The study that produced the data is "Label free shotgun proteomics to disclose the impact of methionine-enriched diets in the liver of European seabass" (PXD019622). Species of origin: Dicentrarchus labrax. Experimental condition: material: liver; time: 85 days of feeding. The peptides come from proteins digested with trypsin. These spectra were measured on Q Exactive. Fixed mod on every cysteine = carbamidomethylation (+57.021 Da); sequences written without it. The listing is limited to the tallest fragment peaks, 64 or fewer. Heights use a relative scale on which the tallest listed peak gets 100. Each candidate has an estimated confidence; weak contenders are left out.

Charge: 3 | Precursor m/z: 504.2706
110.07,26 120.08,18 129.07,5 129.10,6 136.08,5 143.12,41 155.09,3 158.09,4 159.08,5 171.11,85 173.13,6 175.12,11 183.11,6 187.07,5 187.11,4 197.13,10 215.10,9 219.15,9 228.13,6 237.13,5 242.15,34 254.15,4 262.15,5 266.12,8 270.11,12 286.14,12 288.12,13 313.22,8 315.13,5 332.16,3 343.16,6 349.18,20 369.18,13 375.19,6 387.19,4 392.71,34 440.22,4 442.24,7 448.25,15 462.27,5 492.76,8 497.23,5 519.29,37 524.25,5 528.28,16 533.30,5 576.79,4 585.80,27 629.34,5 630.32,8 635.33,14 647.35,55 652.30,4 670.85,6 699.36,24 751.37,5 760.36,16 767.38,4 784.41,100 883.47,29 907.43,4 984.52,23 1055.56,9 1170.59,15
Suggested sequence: LGAVDATVHQAVSSR
Estimated probability: 99%
Theoretical neutral mass: 1509.7900 Da | Precursor error: +0.0 ppm | Bond coverage: 14 of 14 | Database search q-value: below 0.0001 | Species: Dicentrarchus labrax | Stretches of unproven order: none
Interpreted peaks: 175.12 (y1 +R) | 262.15 (y2 +S) | 349.18 (y3 +S) | 448.25 (y4 +V) | 519.29 (y5 +A) | 647.35 (y6 +Q) | 784.41 (y7 +H) | 392.71 (y7(2+)) | 883.47 (y8 +V) | 442.24 (y8(2+)) | 984.52 (y9 +T) | 492.76 (y9(2+)) | 1055.56 (y10 +A) | 528.28 (y10(2+)) | 1170.59 (y11 +D) | 585.80 (y11(2+)) | 635.33 (y12(2+) +V) | 670.85 (y13(2+) +A) | 699.36 (y14(2+) +G) | 171.11 (b2 +LG) | 242.15 (b3 +A) | 158.09 (y1-NH3) | 332.16 (y3-NH3) | 629.34 (y6-H2O) | 630.32 (y6-NH3) | 767.38 (y7-NH3) | 576.79 (y11-H2O(2+)) | 143.12 (a2) | 129.07 (GA internal) | 159.08 (DA-CO internal) | 187.07 (DA internal) | 187.11 (VS internal) | 215.10 (VD internal) | 228.13 (GAV internal) | 237.13 (VH internal) | 266.12 (HQ internal) | 270.11 (DAT-H2O internal) | 286.14 (AVD internal) | 288.12 (DAT internal) | 343.16 (GAVD internal) | 387.19 (VDAT internal) | 110.07 (imm H)